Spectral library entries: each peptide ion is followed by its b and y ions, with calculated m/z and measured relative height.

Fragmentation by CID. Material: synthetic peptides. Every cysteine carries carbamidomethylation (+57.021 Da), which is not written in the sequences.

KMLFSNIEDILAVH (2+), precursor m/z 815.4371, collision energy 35
255.1452 / 9% <y2>, 260.1427 / 2% <b2>, 326.1823 / 11% <y3>, 373.2268 / 4% <b3>,
439.2664 / 11% <y4>, 455.2556 / 1% <y8^2>, 482.2520 / 1% <b8^2>, 512.2771 / 1% <y9^2>,
520.2952 / 11% <b4>, 539.7655 / 3% <b9^2>, 552.3504 / 25% <y5>, 555.7931 / 1% <y10^2>,
596.3076 / 5% <b10^2>, 607.3272 / 5% <b5>, 629.3273 / 2% <y11^2>, 652.8496 / 4% <b11^2>,
667.3774 / 11% <y6>, 688.3682 / 6% <b12^2>, 721.3702 / 4% <b6>, 737.9023 / 4% <b13^2>,
751.3896 / 6% <y13^2>, 796.4199 / 24% <y7>, 834.4542 / 11% <b7>, 909.5040 / 11% <y8>,
963.4968 / 9% <b8>, 1023.5469 / 14% <y9>, 1078.5238 / 41% <b9>, 1110.5790 / 33% <y10>,
1191.6078 / 24% <b10>, 1257.6473 / 24% <y11>, 1304.6919 / 23% <b11>, 1370.7314 / 19% <y12>,
1375.7290 / 39% <b12>, 1474.7974 / 100% <b13>, 1501.7720 / 12% <y13>

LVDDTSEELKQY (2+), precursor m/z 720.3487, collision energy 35
213.1598 / 7% <b2>, 310.1397 / 33% <y2>, 328.1867 / 7% <b3>, 405.2056 / 1% <y6^2>,
438.2347 / 87% <y3>, 443.2137 / 9% <b4>, 499.2455 / 3% <y8^2>, 544.2613 / 13% <b5>,
551.3188 / 27% <y4>, 556.7590 / 3% <y9^2>, 565.7824 / 5% <b10^2>, 614.2724 / 5% <y10^2>,
629.8117 / 99% <b11^2>, 631.2933 / 8% <b6>, 663.8066 / 7% <y11^2>, 680.3614 / 24% <y5>,
760.3359 / 9% <b7>, 809.4039 / 14% <y6>, 889.3785 / 27% <b8>, 896.4360 / 27% <y7>,
997.4836 / 15% <y8>, 1002.4626 / 100% <b9>, 1112.5106 / 14% <y9>, 1130.5576 / 77% <b10>,
1227.5376 / 54% <y10>, 1258.6161 / 18% <b11>, 1326.6060 / 2% <y11>

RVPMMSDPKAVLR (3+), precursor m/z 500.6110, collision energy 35
175.1190 / 2% <y1>, 177.1184 / 1% <b3^2>, 256.1768 / 1% <b2>, 288.2030 / 1% <y2>,
293.7054 / 2% <y5^2>, 308.1589 / 1% <b5^2>, 342.2318 / 100% <y6^2>, 353.2296 / 1% <b3>,
387.2714 / 3% <y3>, 399.7452 / 1% <y7^2>, 409.1884 / 1% <b7^2>, 443.2613 / 1% <y8^2>,
457.7148 / 1% <b8^2>, 458.3085 / 27% <y4>, 484.2701 / 2% <b4>, 508.7815 / 1% <y9^2>,
521.7623 / 1% <b9^2>, 557.2808 / 1% <b10^2>, 574.3018 / 1% <y10^2>, 586.4035 / 7% <y5>,
606.8150 / 1% <b11^2>, 615.3105 / 2% <b5>, 622.8281 / 1% <y11^2>, 663.3571 / 1% <b12^2>,
672.3623 / 1% <y12^2>, 683.4563 / 2% <y6>, 702.3426 / 1% <b6>, 798.4832 / 1% <y7>,
817.3695 / 49% <b7>, 885.5153 / 1% <y8>, 914.4222 / 1% <b8>, 1016.5557 / 1% <y9>,
1042.5172 / 1% <b9>, 1147.5962 / 1% <y10>

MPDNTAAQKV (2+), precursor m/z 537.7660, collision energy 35
229.1005 / 4% <b2>, 246.1812 / 10% <y2>, 309.1845 / 1% <y6^2>, 344.1275 / 5% <b3>,
366.2060 / 1% <y7^2>, 374.2398 / 3% <y3>, 445.2769 / 10% <y4>, 458.1704 / 3% <b4>,
472.2458 / 100% <y9^2>, 479.2266 / 6% <b9^2>, 516.3140 / 10% <y5>, 559.2181 / 4% <b5>,
617.3617 / 6% <y6>, 630.2552 / 6% <b6>, 701.2923 / 7% <b7>, 731.4046 / 8% <y7>,
829.3509 / 20% <b8>, 846.4316 / 16% <y8>, 943.4843 / 28% <y9>, 957.4459 / 3% <b9>

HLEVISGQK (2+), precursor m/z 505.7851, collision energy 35
147.1128 / 1% <y1>, 240.1343 / 1% <b4^2>, 251.1503 / 45% <b2>, 275.1714 / 1% <y2>,
316.1923 / 1% <y6^2>, 332.1928 / 2% <y3>, 340.1923 / 1% <b6^2>, 380.1928 / 5% <b3>,
419.2249 / 9% <y4>, 432.7323 / 1% <b8^2>, 437.2556 / 1% <y8^2>, 479.2613 / 8% <b4>,
532.3090 / 9% <y5>, 592.3453 / 9% <b5>, 631.3774 / 16% <y6>, 679.3774 / 4% <b6>,
736.3988 / 2% <b7>, 760.4199 / 100% <y7>, 864.4574 / 10% <b8>, 873.5040 / 33% <y8>

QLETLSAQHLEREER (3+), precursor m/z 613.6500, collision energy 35
175.1190 / 1% <y1>, 217.1057 / 1% <y3^2>, 242.1499 / 3% <b2>, 295.1562 / 4% <y4^2>,
304.1616 / 4% <y2>, 359.6776 / 2% <y5^2>, 371.1925 / 3% <b3>, 416.2196 / 4% <y6^2>,
433.2041 / 2% <y3>, 472.2402 / 3% <b4>, 484.7491 / 8% <y7^2>, 504.7591 / 2% <b9^2>,
548.7783 / 11% <y8^2>, 584.2969 / 25% <y9^2>, 585.3243 / 14% <b5>, 589.3052 / 2% <y4>,
627.8129 / 100% <y10^2>, 672.3563 / 2% <b6>, 684.3549 / 41% <y11^2>, 703.8730 / 1% <b12^2>,
734.8788 / 48% <y12^2>, 743.3934 / 2% <b7>, 768.3943 / 3% <b13^2>, 799.4001 / 77% <y13^2>,
831.4319 / 2% <y6>, 832.9156 / 5% <b14^2>, 871.4520 / 1% <b8>, 968.4908 / 2% <y7>,
1008.5109 / 1% <b9>, 1121.5950 / 2% <b10>

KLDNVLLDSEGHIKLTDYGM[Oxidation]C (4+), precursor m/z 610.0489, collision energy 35
179.0485 / 16% <y1>, 179.1103 / 16% <b3^2>, 236.1317 / 1% <b4^2>, 242.1863 / 1% <b2>,
285.6659 / 2% <b5^2>, 326.0839 / 4% <y2>, 342.2080 / 10% <b6^2>, 357.2133 / 1% <b3>,
383.1053 / 5% <y3>, 398.7500 / 4% <b7^2>, 441.2297 / 2% <b12^3>, 456.2635 / 3% <b8^2>,
471.2562 / 4% <b4>, 478.9244 / 1% <b13^3>, 480.5480 / 2% <y12^3>, 499.7795 / 2% <b9^2>,
502.2148 / 1% <y8^2>, 509.5587 / 3% <y13^3>, 521.6227 / 16% <b14^3>, 546.1687 / 7% <y4>,
547.9009 / 6% <y14^3>, 558.7568 / 3% <y9^2>, 559.3174 / 5% <b15^3>, 564.3008 / 12% <b10^2>,
570.3246 / 65% <b5>, 585.5956 / 10% <y15^3>, 593.0000 / 13% <b16^3>, 623.2903 / 7% <y16^3>,
627.2863 / 2% <y10^2>, 631.3423 / 20% <b17^3>, 655.7970 / 4% <y11^2>, 656.3132 / 4% <y17^3>,
661.1956 / 5% <y5>, 661.3409 / 5% <b12^2>, 683.4086 / 38% <b6>, 685.6968 / 9% <b18^3>,
694.3275 / 2% <y18^3>, 704.7039 / 37% <b19^3>, 717.8830 / 11% <b13^2>, 720.3183 / 6% <y12^2>,
732.6697 / 53% <y19^3>, 762.2433 / 2% <y6>, 763.8344 / 25% <y13^2>, 770.3644 / 6% <y20^3>,
781.9305 / 4% <b14^2>, 796.4927 / 6% <b7>, 821.3478 / 70% <y14^2>, 838.4725 / 1% <b15^2>,
875.3274 / 1% <y7>, 877.8898 / 100% <y15^2>, 888.9963 / 1% <b16^2>, 911.5197 / 4% <b8>,
934.4319 / 14% <y16^2>, 946.5098 / 2% <b17^2>, 998.5517 / 1% <b9>, 1003.4223 / 1% <y8>,
1040.9875 / 4% <y18^2>, 1056.5522 / 2% <b19^2>, 1098.5010 / 1% <y19^2>, 1116.5063 / 1% <y9>,
1127.5942 / 1% <b10>, 1184.6157 / 1% <b11>, 1310.5868 / 1% <y11>, 1321.6747 / 1% <b12>,
1641.6884 / 1% <y14>